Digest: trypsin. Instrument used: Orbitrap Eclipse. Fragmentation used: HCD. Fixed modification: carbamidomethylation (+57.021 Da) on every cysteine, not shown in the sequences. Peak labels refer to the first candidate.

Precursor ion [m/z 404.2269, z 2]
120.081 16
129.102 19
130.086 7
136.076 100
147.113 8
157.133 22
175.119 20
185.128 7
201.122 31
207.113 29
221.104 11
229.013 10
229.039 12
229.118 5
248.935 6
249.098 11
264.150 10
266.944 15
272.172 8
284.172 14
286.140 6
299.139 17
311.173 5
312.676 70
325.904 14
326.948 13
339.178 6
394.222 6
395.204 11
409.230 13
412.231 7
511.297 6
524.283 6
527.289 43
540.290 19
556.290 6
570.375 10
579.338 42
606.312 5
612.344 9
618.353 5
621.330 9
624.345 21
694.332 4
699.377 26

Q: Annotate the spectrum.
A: 175.12 (y1); 272.17 (y2); 409.23 (y3); 579.34 (y5); 229.12 (b2); 286.14 (b3); 201.12 (a2)

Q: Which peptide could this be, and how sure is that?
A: DLGLHPR
Conf.: 0.95
Next best: none
Probable co-eluting peptide: LAYYSTVQHK, 3+, precursor 403.88. Ions: 147.11 (y1); 185.13 (b2); 284.17 (y2); 412.23 (y3); 511.30 (y4); 612.34 (y5); 699.38 (y6)